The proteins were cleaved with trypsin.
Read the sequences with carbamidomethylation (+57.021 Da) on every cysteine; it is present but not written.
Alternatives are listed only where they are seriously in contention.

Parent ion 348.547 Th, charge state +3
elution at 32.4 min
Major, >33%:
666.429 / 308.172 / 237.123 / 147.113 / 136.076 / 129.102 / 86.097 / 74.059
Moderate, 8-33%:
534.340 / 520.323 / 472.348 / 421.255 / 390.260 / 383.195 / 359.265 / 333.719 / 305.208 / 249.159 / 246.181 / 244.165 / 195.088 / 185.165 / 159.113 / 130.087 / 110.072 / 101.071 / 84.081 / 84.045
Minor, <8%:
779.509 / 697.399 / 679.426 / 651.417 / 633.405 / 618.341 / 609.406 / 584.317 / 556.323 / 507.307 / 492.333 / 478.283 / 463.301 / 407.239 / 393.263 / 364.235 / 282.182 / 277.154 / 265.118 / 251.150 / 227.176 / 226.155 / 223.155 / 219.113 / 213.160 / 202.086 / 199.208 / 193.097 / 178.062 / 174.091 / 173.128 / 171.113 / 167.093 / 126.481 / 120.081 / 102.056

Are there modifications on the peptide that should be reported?
No.

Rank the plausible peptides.
1. TYLGHILVK 99%

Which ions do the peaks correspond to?
147.113: y(1) | 74.059: y(1)++ | 246.181: y(2) | 359.265: y(3) | 472.348: y(4) | 609.406: y(5) | 305.208: y(5)++ | 666.429: y(6) | 333.719: y(6)++ | 779.509: y(7) | 390.260: y(7)++ | 265.118: b(2) | 129.102: y(1)-H2O | 130.087: y(1)-NH3 | 237.123: a(2) | 167.093: internal GH-CO | 171.113: internal LG | 185.165: internal LV-CO | 195.088: internal GH | 213.160: internal LV | 223.155: internal HI-CO | 227.176: internal IL | 249.159: internal YL-CO | 251.150: internal HI | 277.154: internal YL | 308.172: internal LGH | 364.235: internal HIL | 421.255: internal LGHI | 463.301: internal HILV | 84.081: imm(K-NH3) | 86.097: imm(L/I) | 110.072: imm(H) | 136.076: imm(Y)

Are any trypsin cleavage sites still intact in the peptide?
No, none.